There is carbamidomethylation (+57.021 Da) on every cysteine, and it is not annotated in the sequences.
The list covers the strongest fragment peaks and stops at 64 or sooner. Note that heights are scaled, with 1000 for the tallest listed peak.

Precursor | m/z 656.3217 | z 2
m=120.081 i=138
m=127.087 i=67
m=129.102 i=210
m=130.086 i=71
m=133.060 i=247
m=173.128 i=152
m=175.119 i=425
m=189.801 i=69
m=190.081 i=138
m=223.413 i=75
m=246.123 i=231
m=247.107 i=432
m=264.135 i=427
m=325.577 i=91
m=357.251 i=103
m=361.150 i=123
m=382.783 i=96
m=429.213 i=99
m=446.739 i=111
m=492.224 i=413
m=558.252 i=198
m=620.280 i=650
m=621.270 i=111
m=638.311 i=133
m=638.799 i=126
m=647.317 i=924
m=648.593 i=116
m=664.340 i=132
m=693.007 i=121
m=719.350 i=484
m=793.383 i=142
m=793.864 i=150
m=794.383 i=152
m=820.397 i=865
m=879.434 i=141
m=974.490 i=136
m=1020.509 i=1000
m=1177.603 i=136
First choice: QYSLTVQAMDR (very strong, 99%)
Chemical formula: C55H90N16O19S
Source protein: Protocadherin Fat 4 (FAT4, Q6V0I7)
Position in protein: 318-328
Organism: Homo sapiens
Order not fixed by the main ion series: Q1-Y2, S3-L4, A8-D10
Explained peaks: y1 at 175.119 | a2 at 264.135 | b3-H2O at 361.150 | y4 at 492.224 | y5 at 620.280 | prec-H2O^2 at 647.317 | y6 at 719.350 | y7 at 820.397 | y9 at 1020.509

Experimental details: The biological source of the sample is Homo sapiens. Digest: trypsin. Peptides were fragmented with HCD.